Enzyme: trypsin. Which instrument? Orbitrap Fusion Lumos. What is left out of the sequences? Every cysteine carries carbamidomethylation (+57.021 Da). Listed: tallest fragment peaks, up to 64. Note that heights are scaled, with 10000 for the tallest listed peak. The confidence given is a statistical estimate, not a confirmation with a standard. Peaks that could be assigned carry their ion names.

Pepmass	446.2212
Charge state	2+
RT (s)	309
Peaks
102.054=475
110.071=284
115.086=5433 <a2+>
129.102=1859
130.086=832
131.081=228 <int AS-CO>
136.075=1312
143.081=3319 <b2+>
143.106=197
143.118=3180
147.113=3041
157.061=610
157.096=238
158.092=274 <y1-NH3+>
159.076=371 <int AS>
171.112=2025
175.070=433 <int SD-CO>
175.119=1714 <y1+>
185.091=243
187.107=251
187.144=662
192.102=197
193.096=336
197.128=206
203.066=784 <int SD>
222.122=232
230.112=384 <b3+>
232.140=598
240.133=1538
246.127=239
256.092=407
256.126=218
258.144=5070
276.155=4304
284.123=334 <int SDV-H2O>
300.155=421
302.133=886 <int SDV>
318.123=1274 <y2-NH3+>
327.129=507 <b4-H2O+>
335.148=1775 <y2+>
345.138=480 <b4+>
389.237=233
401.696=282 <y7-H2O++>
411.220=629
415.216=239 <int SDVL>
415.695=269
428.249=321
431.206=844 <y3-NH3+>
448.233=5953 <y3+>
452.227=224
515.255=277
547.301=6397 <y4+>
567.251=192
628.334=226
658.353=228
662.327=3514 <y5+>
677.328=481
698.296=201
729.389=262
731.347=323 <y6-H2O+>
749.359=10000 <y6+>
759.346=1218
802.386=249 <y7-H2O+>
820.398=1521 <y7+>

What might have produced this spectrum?
  AASDVLCR - 99%